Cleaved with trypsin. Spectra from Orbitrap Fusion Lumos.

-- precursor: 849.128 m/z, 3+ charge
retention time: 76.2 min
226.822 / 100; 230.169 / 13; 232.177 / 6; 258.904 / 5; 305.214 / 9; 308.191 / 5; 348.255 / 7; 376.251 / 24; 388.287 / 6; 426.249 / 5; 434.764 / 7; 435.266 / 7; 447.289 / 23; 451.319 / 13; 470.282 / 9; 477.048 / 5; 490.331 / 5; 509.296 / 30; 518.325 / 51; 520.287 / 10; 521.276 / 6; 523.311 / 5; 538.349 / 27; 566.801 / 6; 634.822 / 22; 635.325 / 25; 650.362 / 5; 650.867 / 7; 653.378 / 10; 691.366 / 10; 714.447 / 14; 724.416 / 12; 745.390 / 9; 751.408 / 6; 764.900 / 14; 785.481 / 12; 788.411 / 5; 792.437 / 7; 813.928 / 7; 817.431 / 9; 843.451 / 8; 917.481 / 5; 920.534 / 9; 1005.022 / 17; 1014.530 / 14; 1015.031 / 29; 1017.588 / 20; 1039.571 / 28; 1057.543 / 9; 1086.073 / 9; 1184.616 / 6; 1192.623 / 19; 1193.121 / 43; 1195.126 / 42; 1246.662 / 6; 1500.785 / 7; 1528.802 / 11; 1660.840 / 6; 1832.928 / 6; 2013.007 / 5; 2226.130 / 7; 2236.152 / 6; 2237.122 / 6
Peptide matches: no confident match